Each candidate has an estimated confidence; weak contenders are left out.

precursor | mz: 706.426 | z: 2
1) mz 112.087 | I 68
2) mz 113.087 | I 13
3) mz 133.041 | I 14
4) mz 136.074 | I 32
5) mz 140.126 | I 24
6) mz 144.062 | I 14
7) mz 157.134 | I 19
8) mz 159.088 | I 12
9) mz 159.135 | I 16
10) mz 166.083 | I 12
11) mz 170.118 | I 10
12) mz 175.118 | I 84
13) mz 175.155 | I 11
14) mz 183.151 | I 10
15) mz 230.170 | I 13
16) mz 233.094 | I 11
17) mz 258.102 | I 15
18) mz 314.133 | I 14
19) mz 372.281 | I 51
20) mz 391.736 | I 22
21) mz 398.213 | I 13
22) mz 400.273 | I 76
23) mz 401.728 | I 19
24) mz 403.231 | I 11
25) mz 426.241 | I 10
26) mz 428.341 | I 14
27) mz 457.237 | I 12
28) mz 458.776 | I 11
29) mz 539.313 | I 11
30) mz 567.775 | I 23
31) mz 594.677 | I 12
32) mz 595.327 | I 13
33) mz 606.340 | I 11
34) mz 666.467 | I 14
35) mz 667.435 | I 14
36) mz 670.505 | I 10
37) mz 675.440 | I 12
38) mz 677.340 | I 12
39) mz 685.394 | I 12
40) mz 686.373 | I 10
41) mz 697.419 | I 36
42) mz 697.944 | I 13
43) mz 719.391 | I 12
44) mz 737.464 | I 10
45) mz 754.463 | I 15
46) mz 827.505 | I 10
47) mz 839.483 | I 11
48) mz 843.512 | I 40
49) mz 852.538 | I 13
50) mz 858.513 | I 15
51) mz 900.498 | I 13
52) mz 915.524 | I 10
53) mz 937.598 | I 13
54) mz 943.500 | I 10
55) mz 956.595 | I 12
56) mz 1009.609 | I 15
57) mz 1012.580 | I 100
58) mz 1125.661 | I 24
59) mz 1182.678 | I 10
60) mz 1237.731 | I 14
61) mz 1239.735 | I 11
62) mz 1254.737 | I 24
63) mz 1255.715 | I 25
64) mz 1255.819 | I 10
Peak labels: 112.087 = immonium R-NH3; 175.118 = y1; 230.170 = intact tag; 372.281 = a2; 400.273 = b2; 403.231 = y3; 457.237 = y4-NH3; 667.435 = b5; 697.419 = precursor-H2O(2+); 754.463 = b6; 858.513 = y8; 915.524 = y9; 1009.609 = b9; 1012.580 = y10; 1125.661 = y11; 1237.731 = b11
Assignment: (+229.16)-GIPGLSALALDR
Estimated confidence: almost certain
Mods: a TMT 6/10/11-plex tag on the N-terminus
Explained intensity: 45%
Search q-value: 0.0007
Precursor neutral mass: 1410.837 Da
Order taken from the database: A7-A9, L10-D11

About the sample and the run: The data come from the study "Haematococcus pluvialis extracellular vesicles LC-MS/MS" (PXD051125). EVs isolated from culture medium; proteins extracted with an exosome protein kit, reduced with DTT, alkylated with iodoacetamide, trypsin digested, C18 desalted, TMT labelled, HPLC fractionated, LC-MS/MS, MaxQuant. Recorded for this sample: organism: Haematococcus pluvialis; material: extracellular vesicles from culture medium; treatment: high light (350 µmol/m2/s) and sodium acetate (45 mM) stress; extract: exosome protein extraction kit, tryptic peptides; method: TMT labelling, HPLC fractionation, LC-MS/MS. The proteins underwent trypsin digestion.